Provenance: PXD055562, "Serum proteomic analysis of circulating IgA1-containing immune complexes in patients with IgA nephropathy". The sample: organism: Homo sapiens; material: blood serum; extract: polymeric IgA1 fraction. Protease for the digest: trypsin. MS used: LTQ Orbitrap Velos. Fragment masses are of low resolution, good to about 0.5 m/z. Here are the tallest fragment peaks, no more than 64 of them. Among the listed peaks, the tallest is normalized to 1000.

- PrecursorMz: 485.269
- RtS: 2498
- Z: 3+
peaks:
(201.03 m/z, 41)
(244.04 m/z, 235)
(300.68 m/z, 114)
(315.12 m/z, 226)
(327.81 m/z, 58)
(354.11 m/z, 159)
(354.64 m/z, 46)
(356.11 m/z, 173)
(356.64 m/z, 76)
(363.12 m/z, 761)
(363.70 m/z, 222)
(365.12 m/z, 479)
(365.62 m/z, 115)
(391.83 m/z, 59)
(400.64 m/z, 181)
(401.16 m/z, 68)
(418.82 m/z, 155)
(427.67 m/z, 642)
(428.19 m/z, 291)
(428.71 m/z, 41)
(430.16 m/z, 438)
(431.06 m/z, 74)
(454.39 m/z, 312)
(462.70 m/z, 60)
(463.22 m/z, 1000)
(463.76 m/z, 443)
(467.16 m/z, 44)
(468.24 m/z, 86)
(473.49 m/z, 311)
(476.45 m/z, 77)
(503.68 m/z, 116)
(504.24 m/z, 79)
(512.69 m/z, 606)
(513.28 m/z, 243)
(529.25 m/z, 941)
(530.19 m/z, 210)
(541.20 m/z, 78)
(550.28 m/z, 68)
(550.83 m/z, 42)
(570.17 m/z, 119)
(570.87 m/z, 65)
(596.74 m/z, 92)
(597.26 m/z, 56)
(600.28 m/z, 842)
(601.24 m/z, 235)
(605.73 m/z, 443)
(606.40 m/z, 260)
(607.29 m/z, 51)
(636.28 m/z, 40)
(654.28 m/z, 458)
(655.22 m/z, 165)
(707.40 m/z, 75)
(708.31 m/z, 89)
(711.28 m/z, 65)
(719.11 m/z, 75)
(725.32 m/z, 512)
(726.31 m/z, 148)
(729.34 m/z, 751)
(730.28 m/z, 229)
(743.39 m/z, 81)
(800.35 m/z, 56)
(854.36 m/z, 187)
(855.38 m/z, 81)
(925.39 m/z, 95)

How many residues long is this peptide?
A total of 14 residues.

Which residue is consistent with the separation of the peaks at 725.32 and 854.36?
Observed 129.04, residue mass 129.04, matched to glutamate (E).

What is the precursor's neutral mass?
1452.785 Da; that is (m/z − 1.00728) times 3.

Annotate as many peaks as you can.
mz,ion
244.04,y2
315.12,y3
430.16,y4
529.25,y5
600.28,y6
300.68,y6^2
729.34,y7
365.12,y7^2
800.35,y8
400.64,y8^2
550.28,y11^2
541.20,b5
725.32,b7
363.12,b7^2
854.36,b8
427.67,b8^2
925.39,b9
463.22,b9^2
512.69,b10^2
570.17,b11^2
605.73,b12^2
711.28,y7-H2O
356.11,y7-H2O^2
636.28,b6-H2O
707.40,b7-H2O
708.31,b7-NH3
354.11,b7-H2O^2
418.82,b8-H2O^2
454.39,b9-H2O^2
503.68,b10-H2O^2
596.74,b12-H2O^2
654.28,b6 or b13^2
431.06,y4+i
530.19,y5+i
601.24,y6+i
726.31,b7+i
730.28,y7+i
855.38,b8+i

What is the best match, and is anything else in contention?
QLIADLAEAVDAPK
How sure: confident

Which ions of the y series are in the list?
y2, y3, y4, y5, y6, y7, y8 and y11.

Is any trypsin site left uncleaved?
Missed cleavages: none.

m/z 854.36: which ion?
m/z 854.36 is b8: the first 8 residues (QLIADLAE), charge 1+.